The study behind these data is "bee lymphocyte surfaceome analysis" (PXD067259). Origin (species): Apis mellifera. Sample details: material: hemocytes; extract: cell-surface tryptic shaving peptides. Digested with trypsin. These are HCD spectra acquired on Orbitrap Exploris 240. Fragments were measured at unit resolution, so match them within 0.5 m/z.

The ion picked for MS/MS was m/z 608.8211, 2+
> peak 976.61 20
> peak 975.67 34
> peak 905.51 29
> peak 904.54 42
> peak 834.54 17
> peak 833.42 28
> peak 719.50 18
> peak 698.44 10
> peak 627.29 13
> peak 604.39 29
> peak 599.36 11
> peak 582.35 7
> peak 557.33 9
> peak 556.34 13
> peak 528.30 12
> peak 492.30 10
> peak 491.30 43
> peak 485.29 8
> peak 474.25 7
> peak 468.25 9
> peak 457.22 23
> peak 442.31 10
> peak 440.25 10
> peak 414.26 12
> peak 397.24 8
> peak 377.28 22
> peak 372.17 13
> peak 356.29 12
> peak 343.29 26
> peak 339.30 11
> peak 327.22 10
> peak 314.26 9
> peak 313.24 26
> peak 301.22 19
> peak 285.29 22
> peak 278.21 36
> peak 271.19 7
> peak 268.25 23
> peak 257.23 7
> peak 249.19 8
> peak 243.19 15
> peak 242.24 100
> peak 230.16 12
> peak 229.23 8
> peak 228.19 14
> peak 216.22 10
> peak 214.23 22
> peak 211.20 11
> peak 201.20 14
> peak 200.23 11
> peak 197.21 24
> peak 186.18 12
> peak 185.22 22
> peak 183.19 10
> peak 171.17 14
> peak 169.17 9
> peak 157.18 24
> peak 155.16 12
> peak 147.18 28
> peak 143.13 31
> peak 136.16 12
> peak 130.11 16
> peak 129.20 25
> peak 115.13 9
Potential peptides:
#1 AGLAANDINVMK | 99%
Formula: C51H89N15O17S | Calculated monoisotopic mass: 1215.6282 Da | Precursor mass error: -0.4 ppm | Bond coverage: 9 of 11 | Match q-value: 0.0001 | Protein match: Protein FAM151B isoform X1 (LOC725548, A0A7M7L1B9) | Protein positions: 227-238 | Residues whose order the peaks leave open: A1-L3
Ions assigned: 129.20: b2 or y1-H2O; 147.18: y1; 214.23: a3; 242.24: b3; 278.21: y2; 285.29: a4; 313.24: b4; 356.29: a5; 377.28: y3; 474.25: y4-NH3; 491.30: y4; 492.30: y4 isotope; 604.39: y5; 698.44: a8; 719.50: y6; 833.42: y7; 834.54: y7 isotope; 904.54: y8; 905.51: y8 isotope; 975.67: y9; 976.61: y9 isotope